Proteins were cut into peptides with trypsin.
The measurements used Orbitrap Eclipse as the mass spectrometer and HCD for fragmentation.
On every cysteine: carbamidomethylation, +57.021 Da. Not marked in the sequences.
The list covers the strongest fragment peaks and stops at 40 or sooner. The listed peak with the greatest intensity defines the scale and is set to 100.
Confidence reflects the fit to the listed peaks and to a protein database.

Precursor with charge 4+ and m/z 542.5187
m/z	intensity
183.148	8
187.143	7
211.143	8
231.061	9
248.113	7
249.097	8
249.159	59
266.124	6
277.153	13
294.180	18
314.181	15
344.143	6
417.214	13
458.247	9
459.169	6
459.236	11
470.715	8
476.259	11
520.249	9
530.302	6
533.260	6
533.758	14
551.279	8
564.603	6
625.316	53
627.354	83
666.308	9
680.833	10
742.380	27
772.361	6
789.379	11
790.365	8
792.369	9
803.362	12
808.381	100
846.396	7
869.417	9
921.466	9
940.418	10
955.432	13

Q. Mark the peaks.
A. y(2) +FK = 294.180, y(5) +AGE = 551.279, y(6) +D = 666.308, y(7) +H = 803.362, y(8) +H = 940.418, y(8)^2 = 470.715, y(9)^2 +V = 520.249, y(11)^2 +PL = 625.316, y(11)^3 = 417.214, y(15)^2 = 846.396, y(15)^3 = 564.603, b(2) +QH = 266.124, b(4) +PL = 476.259, b(7) +PSE = 789.379, y(2)-17 = 277.153, y(12)-18^2 = 680.833, b(2)-18 = 248.113, b(2)-17 = 249.097, b(4)-18 = 458.247, b(4)-17 = 459.236, b(7)-17 = 772.361, b(13)-18^2 = 742.380, int PL-28 = 183.148, int PL = 211.143

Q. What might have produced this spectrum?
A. QHPLPSEEPLVHHDAGEFK (high, 99%)
Probable co-eluting peptide: DDIDPGAINR [z=2] - b(2) = 231.061, b(3) = 344.143, b(4) = 459.169, y(5) = 530.302, y(6) = 627.354